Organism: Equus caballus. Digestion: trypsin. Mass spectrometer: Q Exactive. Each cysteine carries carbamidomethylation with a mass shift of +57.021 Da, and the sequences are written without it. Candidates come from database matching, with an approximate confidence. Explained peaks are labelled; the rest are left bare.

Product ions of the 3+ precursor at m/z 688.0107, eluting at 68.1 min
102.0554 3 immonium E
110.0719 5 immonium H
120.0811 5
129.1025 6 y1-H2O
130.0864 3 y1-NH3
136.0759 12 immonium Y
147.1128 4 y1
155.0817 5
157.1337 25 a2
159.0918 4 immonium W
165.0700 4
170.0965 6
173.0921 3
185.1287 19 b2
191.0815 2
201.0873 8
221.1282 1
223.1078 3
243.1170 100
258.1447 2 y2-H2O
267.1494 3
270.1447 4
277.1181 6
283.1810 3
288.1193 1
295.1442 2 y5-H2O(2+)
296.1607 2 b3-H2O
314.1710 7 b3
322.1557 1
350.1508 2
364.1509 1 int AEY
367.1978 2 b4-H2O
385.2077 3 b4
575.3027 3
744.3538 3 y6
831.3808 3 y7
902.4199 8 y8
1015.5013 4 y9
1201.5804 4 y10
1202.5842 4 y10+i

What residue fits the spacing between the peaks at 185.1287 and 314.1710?
A difference of 129.0423 is observed; it matches glutamate (E), residue mass 129.0426.

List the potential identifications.
ALEALAEYWIASHTTEEK (very high, 99%)

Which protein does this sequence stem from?
C4a anaphylatoxin (LOC100059239, A0A9L0R7H5), residues 1308 to 1325.

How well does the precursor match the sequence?
The computed m/z is 688.0091; the error is therefore +2.3 ppm.

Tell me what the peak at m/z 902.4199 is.
m/z 902.4199 is identified as y8, representing the last 8 residues (ASHTTEEK), charge 1+.

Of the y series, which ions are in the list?
y1, y6, y7, y8, y9 and y10.